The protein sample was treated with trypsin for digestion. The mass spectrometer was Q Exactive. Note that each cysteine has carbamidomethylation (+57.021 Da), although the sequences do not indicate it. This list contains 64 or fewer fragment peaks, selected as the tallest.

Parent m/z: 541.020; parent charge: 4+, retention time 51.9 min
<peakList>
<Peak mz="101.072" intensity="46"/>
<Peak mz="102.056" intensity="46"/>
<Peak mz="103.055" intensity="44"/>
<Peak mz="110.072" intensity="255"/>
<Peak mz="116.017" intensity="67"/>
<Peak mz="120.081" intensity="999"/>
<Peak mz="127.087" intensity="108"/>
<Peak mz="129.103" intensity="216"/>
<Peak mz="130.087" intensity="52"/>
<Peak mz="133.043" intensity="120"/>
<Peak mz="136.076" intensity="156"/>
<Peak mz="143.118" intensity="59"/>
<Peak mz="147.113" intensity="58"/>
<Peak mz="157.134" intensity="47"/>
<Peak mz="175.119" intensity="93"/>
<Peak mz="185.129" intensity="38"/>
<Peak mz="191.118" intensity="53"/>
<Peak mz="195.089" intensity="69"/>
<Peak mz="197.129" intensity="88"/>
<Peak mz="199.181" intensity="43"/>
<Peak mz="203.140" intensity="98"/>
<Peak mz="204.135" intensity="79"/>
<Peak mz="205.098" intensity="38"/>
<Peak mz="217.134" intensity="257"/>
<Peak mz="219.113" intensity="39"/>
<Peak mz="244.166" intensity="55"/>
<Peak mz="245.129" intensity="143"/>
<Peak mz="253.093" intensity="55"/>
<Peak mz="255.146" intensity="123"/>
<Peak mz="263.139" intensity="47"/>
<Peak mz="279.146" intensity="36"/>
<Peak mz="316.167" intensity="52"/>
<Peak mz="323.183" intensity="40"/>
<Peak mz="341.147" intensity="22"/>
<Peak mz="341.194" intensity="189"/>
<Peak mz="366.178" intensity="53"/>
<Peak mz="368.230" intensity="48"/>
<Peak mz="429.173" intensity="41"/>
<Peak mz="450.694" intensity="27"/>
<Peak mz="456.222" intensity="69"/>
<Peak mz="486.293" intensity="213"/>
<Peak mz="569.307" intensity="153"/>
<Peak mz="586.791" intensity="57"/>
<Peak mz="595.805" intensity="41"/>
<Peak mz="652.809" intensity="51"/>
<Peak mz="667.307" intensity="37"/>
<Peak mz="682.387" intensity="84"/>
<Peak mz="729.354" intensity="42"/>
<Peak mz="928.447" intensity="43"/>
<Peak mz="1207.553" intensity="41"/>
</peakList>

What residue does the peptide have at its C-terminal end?
K, that is, lysine.

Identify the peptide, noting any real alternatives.
PFAQGALRSEDCFILDHGK [99%]

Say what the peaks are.
immonium F at 120.08; a2 at 217.13; immonium H at 110.07; y1-H2O at 129.10; y3 at 341.19; y5 at 569.31; b2 at 245.13; immonium C(cam) at 133.04; y6 at 682.39; y2 at 204.14; int. HG at 195.09; y4 at 456.22; y1 at 147.11; b11 2+ at 586.79; int. DH at 253.09; int. LDH at 366.18; int. FA-CO at 191.12; b3 at 316.17; y1-NH3 at 130.09; int. AL-CO at 157.13; immonium Q at 101.07; immonium E at 102.06; y3-H2O at 323.18; int. FA at 219.11; int. AL at 185.13

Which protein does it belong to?
Gelsolin (GSN, Q28372), residues 269 to 287; it is shared, with other genes numbering 1.

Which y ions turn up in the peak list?
y1, y2, y3, y4, y5 and y6.

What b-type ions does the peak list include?
b2, b3 and b11.